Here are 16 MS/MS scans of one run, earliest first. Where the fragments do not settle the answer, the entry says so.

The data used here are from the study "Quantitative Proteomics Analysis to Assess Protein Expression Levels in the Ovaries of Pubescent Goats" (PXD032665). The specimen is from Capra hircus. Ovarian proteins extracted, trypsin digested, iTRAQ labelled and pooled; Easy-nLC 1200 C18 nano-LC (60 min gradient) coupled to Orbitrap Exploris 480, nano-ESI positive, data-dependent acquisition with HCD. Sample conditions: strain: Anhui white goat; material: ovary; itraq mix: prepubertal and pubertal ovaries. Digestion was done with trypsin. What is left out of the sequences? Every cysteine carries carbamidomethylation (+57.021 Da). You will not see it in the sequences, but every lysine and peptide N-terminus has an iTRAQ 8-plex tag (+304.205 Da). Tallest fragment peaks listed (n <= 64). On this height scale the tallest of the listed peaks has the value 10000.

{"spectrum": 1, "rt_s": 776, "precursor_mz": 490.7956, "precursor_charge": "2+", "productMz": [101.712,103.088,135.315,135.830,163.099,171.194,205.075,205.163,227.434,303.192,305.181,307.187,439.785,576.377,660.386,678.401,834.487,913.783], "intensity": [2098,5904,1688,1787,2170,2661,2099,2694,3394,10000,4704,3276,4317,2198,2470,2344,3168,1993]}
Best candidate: no confident match

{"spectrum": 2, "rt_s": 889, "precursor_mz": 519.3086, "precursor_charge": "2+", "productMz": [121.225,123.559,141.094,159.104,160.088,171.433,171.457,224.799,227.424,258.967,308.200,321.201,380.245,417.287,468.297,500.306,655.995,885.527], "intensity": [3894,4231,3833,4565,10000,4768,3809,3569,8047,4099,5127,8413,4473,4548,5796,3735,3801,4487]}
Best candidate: unknown

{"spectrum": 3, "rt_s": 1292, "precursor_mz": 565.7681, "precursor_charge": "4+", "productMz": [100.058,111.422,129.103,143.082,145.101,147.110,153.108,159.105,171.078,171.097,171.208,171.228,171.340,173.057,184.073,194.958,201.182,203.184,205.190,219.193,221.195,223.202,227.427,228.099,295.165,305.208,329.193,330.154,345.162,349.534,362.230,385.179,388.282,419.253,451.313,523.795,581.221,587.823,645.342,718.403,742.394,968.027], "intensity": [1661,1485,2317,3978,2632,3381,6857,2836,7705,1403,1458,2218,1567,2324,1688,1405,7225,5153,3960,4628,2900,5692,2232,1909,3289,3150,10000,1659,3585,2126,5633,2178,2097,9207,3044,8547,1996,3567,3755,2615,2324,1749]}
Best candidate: none found

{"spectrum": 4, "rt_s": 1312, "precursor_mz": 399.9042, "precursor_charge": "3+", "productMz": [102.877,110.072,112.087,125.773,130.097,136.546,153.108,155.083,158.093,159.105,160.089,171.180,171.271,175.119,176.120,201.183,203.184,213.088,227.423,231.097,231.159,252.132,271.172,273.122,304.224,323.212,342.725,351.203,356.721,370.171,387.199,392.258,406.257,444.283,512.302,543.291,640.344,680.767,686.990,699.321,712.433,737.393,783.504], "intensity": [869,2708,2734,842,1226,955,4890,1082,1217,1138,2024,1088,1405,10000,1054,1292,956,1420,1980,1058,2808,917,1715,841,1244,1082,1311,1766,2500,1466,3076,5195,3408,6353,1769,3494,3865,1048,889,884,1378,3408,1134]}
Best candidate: RPPAPEAR (0.55)
Peak annotations: 112.087 = Imm-R-NH3 | 158.093 = y1-NH3 | 175.119 = y1 | 176.120 = y1 13C | 231.159 = b1(2+) | 271.172 = b2-NH3(2+) | 512.302 = b7(2+) | 543.291 = y5 | 640.344 = y6 | 737.393 = y7

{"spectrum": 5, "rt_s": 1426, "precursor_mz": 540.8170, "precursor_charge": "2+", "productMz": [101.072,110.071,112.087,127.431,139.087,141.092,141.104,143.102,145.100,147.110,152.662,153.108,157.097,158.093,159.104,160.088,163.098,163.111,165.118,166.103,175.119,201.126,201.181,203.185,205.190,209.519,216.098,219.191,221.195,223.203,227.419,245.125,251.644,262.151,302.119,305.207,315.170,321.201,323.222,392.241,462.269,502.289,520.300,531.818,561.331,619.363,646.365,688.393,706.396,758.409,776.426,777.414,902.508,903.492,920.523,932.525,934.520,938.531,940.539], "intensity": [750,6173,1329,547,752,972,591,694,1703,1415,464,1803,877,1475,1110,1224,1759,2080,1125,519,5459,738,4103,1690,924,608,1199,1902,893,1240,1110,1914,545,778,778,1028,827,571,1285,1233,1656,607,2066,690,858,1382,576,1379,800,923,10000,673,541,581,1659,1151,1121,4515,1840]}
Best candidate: SQVSLSR (0.80)
Peak annotations: 101.072 = Imm-Q | 112.087 = Imm-R-NH3 | 158.093 = y1-NH3 | 175.119 = y1 | 245.125 = y2-NH3 | 262.151 = y2 | 392.241 = b1 | 462.269 = y4 | 502.289 = b2-H2O | 520.300 = b2 | 531.818 = precursor-H2O(2+) | 561.331 = y5 | 619.363 = b3 | 688.393 = b4-H2O | 706.396 = b4

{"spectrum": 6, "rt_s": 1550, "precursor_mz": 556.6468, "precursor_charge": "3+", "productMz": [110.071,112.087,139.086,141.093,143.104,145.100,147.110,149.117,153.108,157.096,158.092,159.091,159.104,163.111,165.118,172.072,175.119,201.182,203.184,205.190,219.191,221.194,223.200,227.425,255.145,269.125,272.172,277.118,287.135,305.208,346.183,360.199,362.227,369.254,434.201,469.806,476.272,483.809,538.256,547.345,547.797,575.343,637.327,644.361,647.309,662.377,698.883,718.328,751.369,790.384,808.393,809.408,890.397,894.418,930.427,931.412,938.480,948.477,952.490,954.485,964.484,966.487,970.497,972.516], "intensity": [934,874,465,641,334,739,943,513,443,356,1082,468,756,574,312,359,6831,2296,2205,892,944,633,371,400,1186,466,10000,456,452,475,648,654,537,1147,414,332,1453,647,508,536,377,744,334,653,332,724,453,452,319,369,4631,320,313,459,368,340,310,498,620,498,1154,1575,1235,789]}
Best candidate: none found

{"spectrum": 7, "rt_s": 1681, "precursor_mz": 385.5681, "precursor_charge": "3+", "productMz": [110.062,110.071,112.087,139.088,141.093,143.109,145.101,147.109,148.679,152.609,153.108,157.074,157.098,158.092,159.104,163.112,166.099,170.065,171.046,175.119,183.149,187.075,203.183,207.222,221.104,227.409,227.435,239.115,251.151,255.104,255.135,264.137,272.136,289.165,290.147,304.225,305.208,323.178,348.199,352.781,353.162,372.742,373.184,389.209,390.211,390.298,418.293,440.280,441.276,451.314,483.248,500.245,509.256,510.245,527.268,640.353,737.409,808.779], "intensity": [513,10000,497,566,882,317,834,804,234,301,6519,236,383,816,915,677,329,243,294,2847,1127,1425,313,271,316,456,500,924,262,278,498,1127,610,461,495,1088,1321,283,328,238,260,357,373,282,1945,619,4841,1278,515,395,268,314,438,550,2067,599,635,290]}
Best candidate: LPIHTNR (0.98)
Elemental formula: C44[13C]7H87N16[15N]O13
Mass error: -4.3 ppm
Peak annotations: 110.071 = Imm-H | 112.087 = Imm-R-NH3 | 158.092 = y1-NH3 | 175.119 = y1 | 221.104 = internal HT-H2O | 239.115 = internal HT | 251.151 = internal IH | 255.135 = y4-H2O(2+) | 264.137 = y4(2+) | 272.136 = y2-NH3 | 289.165 = y2 | 373.184 = y3-NH3 | 390.211 = y3 | 390.298 = a1 | 418.293 = b1 | 509.256 = y4-H2O | 510.245 = y4-NH3 | 527.268 = y4 | 640.353 = y5 | 737.409 = y6

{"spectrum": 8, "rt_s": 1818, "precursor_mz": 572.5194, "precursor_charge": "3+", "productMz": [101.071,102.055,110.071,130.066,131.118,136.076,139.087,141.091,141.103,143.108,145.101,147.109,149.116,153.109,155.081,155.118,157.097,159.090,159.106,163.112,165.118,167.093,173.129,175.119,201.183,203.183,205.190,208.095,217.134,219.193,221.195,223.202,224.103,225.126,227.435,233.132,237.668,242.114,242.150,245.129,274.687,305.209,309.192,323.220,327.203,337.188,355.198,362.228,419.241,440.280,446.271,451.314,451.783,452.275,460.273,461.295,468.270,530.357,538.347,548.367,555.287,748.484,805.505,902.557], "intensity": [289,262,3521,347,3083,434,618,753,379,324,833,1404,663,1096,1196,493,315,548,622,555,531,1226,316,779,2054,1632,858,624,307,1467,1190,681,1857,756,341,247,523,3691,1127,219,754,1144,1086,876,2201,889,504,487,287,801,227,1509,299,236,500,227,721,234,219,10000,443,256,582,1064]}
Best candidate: no peptide assigned

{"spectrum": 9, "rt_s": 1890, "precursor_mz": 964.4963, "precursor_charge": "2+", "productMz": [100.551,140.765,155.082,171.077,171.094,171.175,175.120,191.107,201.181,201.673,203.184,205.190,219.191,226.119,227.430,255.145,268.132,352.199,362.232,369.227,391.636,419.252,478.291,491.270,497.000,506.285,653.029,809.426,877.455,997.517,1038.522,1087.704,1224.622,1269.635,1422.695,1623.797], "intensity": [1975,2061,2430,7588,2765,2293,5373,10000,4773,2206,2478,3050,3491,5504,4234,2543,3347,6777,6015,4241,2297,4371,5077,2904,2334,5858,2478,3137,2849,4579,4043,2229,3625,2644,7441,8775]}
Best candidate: GGSPTWATGSQPQPPR (0.95)
Elemental formula: C77[13C]7H130N25[15N]O26
Mass error: -3.9 ppm
Peak annotations: 175.120 = y1 | 255.145 = y2-NH3 | 352.199 = y3-NH3 | 362.232 = b1 | 369.227 = y3 | 419.252 = b2 | 478.291 = a3 | 506.285 = b3 | 809.426 = y7 | 1038.522 = y10 | 1224.622 = y11 | 1422.695 = y13

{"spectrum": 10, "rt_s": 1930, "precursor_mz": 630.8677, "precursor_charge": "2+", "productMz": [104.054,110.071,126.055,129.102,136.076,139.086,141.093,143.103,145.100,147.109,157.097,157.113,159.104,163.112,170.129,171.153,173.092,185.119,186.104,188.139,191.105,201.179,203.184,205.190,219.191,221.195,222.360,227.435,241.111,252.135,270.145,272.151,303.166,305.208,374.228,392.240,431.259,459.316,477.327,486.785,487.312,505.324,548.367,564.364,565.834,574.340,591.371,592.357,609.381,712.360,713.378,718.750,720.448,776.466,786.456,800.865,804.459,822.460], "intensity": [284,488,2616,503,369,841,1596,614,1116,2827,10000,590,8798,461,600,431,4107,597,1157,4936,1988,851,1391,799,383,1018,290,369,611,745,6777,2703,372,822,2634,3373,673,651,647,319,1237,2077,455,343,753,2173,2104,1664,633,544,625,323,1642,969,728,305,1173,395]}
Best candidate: unassigned

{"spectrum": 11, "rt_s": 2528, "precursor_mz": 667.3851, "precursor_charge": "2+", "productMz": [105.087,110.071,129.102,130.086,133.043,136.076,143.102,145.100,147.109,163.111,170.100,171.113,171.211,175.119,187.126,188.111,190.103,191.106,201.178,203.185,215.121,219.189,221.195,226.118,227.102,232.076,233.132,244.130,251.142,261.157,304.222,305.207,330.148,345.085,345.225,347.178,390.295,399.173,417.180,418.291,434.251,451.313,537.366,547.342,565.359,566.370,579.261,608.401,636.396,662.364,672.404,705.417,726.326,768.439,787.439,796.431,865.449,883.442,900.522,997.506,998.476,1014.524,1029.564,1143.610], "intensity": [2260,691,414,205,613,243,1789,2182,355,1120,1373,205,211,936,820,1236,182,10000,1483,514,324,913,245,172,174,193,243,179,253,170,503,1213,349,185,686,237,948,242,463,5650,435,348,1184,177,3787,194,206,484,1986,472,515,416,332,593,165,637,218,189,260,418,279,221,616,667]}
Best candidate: EIDVIDVAR (0.50)
Peak annotations: 175.119 = y1 | 345.225 = y3 | 434.251 = b1 | 547.342 = b2 | 662.364 = b3 | 672.404 = y6 | 787.439 = y7 | 900.522 = y8

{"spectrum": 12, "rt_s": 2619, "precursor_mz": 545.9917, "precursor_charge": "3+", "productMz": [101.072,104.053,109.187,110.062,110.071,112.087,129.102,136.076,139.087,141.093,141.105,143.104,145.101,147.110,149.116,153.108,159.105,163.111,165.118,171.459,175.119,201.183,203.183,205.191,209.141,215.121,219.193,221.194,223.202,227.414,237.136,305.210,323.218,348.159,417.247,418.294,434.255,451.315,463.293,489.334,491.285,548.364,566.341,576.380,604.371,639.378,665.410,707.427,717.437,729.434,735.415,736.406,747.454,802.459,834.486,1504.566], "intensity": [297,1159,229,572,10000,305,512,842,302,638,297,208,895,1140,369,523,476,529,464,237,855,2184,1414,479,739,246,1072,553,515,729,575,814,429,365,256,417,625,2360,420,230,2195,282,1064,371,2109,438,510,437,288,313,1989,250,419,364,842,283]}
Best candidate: WLMVHVDK (0.90)
Elemental formula: C62[13C]14H122N18[15N]2O17S
Mass error: +6.4 ppm
Peak annotations: 104.053 = Imm-M | 110.071 = Imm-H | 305.210 = whole tag | 451.315 = y1 | 463.293 = a1 | 491.285 = b1 | 566.341 = y2 | 576.380 = a2 | 604.371 = b2 | 665.410 = y3 | 707.427 = a3 | 735.415 = b3 | 802.459 = y4 | 834.486 = b4

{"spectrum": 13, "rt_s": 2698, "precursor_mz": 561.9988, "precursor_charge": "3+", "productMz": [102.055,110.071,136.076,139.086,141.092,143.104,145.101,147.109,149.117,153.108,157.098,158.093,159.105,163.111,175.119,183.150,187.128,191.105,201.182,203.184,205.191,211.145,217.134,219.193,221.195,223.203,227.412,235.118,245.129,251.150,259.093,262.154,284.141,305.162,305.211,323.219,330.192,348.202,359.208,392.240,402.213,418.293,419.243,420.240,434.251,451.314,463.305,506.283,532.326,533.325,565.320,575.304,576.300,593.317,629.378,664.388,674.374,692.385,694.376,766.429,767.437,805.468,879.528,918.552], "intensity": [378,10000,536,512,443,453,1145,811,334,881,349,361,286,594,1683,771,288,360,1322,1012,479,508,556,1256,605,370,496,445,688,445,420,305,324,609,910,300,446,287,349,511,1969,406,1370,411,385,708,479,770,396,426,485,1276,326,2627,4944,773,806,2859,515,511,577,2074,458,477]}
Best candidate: SNSVLLHPLPFR (0.99)
Elemental formula: C71[13C]7H126N21[15N]O19
Mass error: -1.7 ppm
Peak annotations: 110.071 = Imm-H | 158.093 = y1-NH3 | 175.119 = y1 | 183.150 = internal PL-CO | 211.145 = internal PL | 217.134 = internal PF-CO | 235.118 = internal HP | 245.129 = internal PF | 251.150 = internal LH | 305.162 = y2-NH3 | 305.211 = whole tag | 348.202 = internal LHP | 392.240 = b1 | 402.213 = y3-NH3 | 419.243 = y3 | 506.283 = b2 | 532.326 = y4 | 565.320 = a3 | 575.304 = b3-H2O | 576.300 = b3-NH3 | 593.317 = b3 | 629.378 = y5 | 664.388 = a4 | 674.374 = b4-H2O | 692.385 = b4 | 766.429 = y6 | 805.468 = b5 | 879.528 = y7 | 918.552 = b6

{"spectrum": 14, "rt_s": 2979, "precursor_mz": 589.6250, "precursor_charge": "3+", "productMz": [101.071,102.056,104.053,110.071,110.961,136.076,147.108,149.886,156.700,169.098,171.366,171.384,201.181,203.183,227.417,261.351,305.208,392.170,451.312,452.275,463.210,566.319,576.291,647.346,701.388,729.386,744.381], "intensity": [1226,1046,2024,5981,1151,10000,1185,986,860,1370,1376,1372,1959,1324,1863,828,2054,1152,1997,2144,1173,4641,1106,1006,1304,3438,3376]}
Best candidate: FNYYMPAIAGCR (0.98)
Elemental formula: C73[13C]7H119N20[15N]O20S2
Mass error: -3.1 ppm
Peak annotations: 104.053 = Imm-M | 136.076 = Imm-Y | 169.098 = internal PA | 392.170 = y3 | 463.210 = y4 | 566.319 = b2 | 576.291 = y5 | 701.388 = a3 | 729.386 = b3 | 744.381 = y7

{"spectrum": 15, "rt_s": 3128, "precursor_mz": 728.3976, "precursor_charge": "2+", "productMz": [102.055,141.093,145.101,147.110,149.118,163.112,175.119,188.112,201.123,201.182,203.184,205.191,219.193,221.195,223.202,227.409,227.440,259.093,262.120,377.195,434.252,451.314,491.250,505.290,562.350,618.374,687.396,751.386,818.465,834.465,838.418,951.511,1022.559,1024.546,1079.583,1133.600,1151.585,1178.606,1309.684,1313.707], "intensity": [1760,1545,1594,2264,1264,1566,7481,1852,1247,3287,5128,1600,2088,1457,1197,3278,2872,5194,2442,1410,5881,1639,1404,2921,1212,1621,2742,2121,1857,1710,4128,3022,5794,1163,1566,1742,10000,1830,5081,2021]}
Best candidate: EALSLFNMAR (0.85)
Elemental formula: C57[13C]7H106N17[15N]O18S
Mass error: -3.6 ppm
Peak annotations: 102.055 = Imm-E | 175.119 = y1 | 377.195 = y3 | 434.252 = b1 | 505.290 = b2 | 618.374 = b3 | 687.396 = b4-H2O | 751.386 = y6 | 838.418 = y7 | 951.511 = y8 | 1022.559 = y9 | 1079.583 = b7

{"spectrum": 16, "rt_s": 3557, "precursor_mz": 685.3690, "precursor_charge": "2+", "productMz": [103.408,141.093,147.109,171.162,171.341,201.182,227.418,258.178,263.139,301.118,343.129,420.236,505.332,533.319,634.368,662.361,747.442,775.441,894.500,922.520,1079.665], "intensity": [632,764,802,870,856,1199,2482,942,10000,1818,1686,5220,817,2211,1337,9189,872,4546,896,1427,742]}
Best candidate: unassigned